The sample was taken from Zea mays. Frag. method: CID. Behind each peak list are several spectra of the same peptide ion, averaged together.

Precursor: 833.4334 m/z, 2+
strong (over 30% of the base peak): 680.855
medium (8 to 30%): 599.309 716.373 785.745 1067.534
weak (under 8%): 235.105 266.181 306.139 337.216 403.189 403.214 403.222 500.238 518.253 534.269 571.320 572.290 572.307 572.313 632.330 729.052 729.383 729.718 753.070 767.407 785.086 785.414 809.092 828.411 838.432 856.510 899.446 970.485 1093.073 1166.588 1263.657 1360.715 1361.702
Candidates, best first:
#1 YAAPPVPAAPAAADEVR, 99%
PTMs: none
Monoisotopic mass: 1664.8522 Da
Bond coverage: 10 of 16
Order not fixed by the main ion series: Y1-A2, P10-A13, E15-R17
Peaks accounted for: [(403.222, "y3"), (518.253, "y4"), (828.411, "y8"), (899.446, "y9"), (970.485, "y10"), (1067.534, "y11"), (534.269, "y11^2"), (1166.588, "y12"), (632.330, "y13^2"), (1360.715, "y14"), (680.855, "y14^2"), (716.373, "y15^2"), (235.105, "b2"), (306.139, "b3"), (403.189, "b4"), (500.238, "b5"), (599.309, "b6"), (767.407, "b8"), (838.432, "b9"), (571.320, "a6"), (572.313, "a6 13C"), (1361.702, "y14 13C")]